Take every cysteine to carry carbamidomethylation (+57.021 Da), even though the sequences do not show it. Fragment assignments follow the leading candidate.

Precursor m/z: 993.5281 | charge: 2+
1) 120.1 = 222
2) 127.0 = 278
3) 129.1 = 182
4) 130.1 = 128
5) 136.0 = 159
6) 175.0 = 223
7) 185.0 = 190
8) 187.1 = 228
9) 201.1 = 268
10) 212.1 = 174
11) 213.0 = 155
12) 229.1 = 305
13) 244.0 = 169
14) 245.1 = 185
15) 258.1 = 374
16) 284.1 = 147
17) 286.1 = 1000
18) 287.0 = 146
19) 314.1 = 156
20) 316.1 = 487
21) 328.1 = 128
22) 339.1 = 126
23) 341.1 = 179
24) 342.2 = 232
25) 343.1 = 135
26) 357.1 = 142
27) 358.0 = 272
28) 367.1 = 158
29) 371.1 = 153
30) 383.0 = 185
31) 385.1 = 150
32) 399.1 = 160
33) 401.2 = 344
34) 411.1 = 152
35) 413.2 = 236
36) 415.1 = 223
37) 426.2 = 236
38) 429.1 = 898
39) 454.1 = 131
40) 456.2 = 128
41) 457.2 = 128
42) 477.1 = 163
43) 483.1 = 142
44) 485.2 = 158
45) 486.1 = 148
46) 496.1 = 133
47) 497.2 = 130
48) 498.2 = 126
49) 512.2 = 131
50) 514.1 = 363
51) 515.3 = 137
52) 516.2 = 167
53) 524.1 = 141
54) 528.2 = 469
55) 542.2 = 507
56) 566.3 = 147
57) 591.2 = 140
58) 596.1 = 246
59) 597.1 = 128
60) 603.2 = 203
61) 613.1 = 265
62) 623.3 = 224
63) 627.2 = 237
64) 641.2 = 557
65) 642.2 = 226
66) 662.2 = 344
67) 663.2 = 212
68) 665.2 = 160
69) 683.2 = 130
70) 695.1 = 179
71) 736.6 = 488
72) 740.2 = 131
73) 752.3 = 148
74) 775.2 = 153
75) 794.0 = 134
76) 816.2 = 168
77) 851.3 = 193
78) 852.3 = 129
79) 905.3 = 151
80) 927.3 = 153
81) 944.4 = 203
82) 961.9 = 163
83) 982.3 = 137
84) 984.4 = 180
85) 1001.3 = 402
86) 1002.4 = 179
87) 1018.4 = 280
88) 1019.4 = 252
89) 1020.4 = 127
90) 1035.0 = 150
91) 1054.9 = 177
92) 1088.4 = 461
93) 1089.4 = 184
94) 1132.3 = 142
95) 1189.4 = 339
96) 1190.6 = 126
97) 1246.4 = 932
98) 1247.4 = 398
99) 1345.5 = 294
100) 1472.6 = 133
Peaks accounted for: 175.0: y1, 401.2: y3, 516.2: y4, 603.2: y5, 816.2: y7, 944.4: y8, 1001.3: y9, 1088.4: y10, 1189.4: y11, 1246.4: y12, 1345.5: y13, 229.1: b2, 358.0: b3, 429.1: b4, 542.2: b5, 641.2: b6, 740.2: b7, 927.3: y8-NH3, 411.1: b4-H2O, 524.1: b5-H2O, 201.1: a2, 514.1: a5, 613.1: a6, 984.4: p-H2O²⁺, 642.2: b6 13C, 1002.4: y9 13C, 1089.4: y10 13C, 1190.6: y11 13C, 1247.4: y12 13C
Proposed peptide: LDEALVVGTSGQNVSDLLR (confident)
Error: -0.6 ppm
Share of listed intensity explained: 39%
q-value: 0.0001
Organism: Drosophila melanogaster
Measured neutral mass: 1985.042 Da

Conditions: The study covers Drosophila melanogaster and Homo sapiens. Sample conditions: strain: S2. The protease used was trypsin. Run on Orbitrap Fusion. Fragments were measured at unit resolution, so match them within 0.5 m/z.